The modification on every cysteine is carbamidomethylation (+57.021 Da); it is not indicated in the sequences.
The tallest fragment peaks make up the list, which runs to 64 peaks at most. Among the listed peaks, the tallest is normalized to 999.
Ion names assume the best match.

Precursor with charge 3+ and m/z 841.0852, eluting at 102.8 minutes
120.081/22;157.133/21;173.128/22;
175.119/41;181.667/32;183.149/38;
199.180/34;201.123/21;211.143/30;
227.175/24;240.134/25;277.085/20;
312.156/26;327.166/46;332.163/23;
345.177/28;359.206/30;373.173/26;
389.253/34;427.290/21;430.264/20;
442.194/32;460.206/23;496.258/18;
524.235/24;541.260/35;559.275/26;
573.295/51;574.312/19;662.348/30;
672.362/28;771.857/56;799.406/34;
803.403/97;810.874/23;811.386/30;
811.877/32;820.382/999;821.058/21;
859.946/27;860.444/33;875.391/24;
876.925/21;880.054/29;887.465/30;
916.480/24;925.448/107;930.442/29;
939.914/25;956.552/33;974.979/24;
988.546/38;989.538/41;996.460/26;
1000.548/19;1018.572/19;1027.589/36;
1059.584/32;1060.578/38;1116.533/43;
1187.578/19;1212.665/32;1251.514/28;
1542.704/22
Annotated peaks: y1 (175.119), y3 (389.253), y6 (662.348), y7 (799.406), y8 (930.442), y9 (1116.533), y10 (1187.578), y13 (1542.704), y13 2+ (771.857), y14 2+ (820.382), y15 2+ (876.925), y16 2+ (925.448), y17 2+ (974.979), b2 (201.123), b4 (345.177), b6 (573.295), b7 (672.362), y14-H2O 2+ (811.386), y14-NH3 2+ (811.877), b3-H2O (240.134), b4-H2O (327.166), a2 (173.128), internal PL-CO (183.149), internal PL (211.143), internal DVP (312.156), internal GSID (373.173), internal PPEEA (524.235)
First choice: LSGSIDVPLPPEEAWMHASDLTR
How sure: 98%
Theoretical neutral mass: 2520.2319 Da
Mass error: +0.8 ppm
Explained intensity: 64%
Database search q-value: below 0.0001

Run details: The sample was taken from Mycobacterium tuberculosis H37Rv. For digestion, trypsin was used. The spectra were recorded on Orbitrap Eclipse.